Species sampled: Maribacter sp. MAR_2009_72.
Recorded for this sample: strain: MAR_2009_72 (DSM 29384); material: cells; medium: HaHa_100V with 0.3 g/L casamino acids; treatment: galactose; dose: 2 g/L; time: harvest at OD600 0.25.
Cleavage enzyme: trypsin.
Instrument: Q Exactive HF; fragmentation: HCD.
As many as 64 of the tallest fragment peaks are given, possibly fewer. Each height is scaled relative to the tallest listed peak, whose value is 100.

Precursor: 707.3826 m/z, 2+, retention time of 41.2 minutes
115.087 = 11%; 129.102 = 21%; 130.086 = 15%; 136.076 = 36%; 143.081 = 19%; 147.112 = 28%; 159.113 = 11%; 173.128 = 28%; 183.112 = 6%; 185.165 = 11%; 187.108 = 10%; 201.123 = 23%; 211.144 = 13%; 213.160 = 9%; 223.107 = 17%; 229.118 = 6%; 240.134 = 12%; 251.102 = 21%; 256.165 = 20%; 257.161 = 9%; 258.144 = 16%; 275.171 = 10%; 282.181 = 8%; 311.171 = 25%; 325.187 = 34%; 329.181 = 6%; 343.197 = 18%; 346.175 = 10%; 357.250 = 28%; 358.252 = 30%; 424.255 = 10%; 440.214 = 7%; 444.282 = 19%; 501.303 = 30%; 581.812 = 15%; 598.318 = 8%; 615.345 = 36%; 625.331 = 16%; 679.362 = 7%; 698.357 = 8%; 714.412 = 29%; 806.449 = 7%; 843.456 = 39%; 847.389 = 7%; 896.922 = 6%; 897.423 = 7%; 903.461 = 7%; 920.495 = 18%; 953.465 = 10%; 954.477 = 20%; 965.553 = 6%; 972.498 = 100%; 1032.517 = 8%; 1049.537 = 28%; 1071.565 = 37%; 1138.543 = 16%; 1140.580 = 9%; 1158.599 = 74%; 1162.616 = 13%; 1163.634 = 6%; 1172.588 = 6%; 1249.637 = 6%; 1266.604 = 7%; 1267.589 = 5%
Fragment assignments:
147.112,y1
444.282,y4
501.303,y5
615.345,y6
714.412,y7
843.456,y8
972.498,y9
1071.565,y10
1158.599,y11
143.081,b2
256.165,b3
343.197,b4
129.102,y1-18
130.086,y1-17
598.318,y6-17
1140.580,y11-18
325.187,b4-18
424.255,b5-18
953.465,b10-17
1249.637,b13-18
115.087,a2
159.113,int. SV-28
173.128,int. IS-28
183.112,int. IS-18
187.108,int. SV
201.123,int. IS
229.118,int. VE
Peptide call: AAISVEEVNGPSIK
Chance of being right: 70%
Competing matches: AALSVEEVNGPSIK (25%)
Neutral mass: 1412.751 Da
Likely interfering peptide: YSIENFRVEQK [z=2] - b2 251.102, y2 275.171, y6 806.449, y7 920.495, y8 1049.537, y9 1162.616, b10 1266.604